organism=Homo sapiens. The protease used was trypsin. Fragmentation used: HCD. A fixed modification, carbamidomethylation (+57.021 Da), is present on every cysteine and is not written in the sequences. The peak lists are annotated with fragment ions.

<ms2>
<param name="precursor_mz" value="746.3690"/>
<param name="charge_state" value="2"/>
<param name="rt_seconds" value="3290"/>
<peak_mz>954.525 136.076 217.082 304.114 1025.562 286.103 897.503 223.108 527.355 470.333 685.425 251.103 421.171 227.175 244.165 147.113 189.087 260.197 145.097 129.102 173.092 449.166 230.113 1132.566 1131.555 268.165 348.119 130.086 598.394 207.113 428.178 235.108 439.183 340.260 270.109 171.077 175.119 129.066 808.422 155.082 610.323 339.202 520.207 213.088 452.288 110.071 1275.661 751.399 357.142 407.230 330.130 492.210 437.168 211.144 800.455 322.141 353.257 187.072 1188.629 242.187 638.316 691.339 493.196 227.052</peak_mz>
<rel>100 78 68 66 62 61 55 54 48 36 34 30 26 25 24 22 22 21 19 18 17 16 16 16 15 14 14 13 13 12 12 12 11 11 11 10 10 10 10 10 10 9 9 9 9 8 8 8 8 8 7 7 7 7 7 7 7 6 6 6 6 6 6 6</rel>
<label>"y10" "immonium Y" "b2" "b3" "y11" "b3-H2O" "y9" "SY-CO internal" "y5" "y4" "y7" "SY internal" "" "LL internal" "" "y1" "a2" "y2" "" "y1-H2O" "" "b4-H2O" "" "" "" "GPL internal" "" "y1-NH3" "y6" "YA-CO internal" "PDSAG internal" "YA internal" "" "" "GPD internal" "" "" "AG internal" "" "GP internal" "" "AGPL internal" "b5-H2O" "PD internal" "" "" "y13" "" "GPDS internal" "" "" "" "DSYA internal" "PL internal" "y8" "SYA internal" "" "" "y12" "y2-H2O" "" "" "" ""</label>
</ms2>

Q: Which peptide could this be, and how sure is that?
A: TDSYAGPDSAGPLLK [very high]

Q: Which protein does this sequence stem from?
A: Nascent polypeptide-associated complex subunit alpha, muscle-specific form (NACA, E9PAV3), residues 623 to 637.

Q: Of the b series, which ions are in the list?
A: b2 and b3.

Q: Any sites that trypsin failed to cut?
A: Missed sites: 0.

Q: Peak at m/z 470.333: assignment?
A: m/z 470.333 corresponds to y4, i.e. the last 4 residues (PLLK), charge 1+.